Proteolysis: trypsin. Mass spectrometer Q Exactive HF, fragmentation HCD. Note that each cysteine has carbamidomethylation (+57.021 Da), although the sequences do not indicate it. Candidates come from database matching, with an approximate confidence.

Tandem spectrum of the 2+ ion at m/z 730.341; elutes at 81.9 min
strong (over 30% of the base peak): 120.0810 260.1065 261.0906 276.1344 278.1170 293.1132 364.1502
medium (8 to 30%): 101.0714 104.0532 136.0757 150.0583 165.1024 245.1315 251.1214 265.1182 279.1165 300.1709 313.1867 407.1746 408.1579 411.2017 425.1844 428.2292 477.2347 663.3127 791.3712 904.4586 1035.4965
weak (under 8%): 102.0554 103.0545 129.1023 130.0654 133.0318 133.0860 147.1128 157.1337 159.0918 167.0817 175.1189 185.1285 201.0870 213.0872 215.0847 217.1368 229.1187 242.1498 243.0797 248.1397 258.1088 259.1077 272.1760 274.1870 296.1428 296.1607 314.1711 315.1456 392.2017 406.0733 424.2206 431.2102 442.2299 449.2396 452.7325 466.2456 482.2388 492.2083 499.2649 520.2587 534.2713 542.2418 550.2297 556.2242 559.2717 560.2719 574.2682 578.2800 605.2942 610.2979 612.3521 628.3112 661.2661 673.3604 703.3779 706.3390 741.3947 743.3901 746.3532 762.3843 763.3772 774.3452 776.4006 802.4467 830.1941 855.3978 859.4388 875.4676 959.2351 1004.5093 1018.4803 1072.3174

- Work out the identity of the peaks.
  150.0583 = y1 | 278.1170 = y2 | 425.1844 = y3 | 556.2242 = y4 | 293.1132 = b2 | 364.1502 = b3 | 477.2347 = b4 | 605.2942 = b5 | 791.3712 = b6 | 904.4586 = b7 | 1035.4965 = b8 | 260.1065 = y2-H2O | 261.0906 = y2-NH3 | 407.1746 = y3-H2O | 408.1579 = y3-NH3 | 774.3452 = b6-NH3 | 265.1182 = a2 | 449.2396 = a4 | 763.3772 = a6 | 157.1337 = AL-CO internal | 185.1285 = AL internal | 201.0870 = EA internal | 217.1368 = LM-CO internal | 242.1498 = LQ internal | 245.1315 = LM internal | 248.1397 = FQ-CO internal | 251.1214 = MF-CO internal | 272.1760 = WL-CO internal | 276.1344 = FQ internal | 279.1165 = MF internal | 296.1607 = EAL-H2O internal | 300.1709 = WL internal | 313.1867 = ALQ internal | 314.1711 = EAL internal | 315.1456 = QW internal | 392.2017 = LMF internal | 428.2292 = LQW internal | 431.2102 = WLM internal | 442.2299 = EALQ internal | 499.2649 = ALQW internal | 520.2587 = LMFQ internal | 559.2717 = QWLM internal | 578.2800 = WLMF internal | 101.0714 = Q immonium | 102.0554 = E immonium | 104.0532 = M immonium | 120.0810 = F immonium | 136.0757 = Y immonium | 159.0918 = W immonium

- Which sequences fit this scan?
  YEALQWLMFQM
P(correct): 99%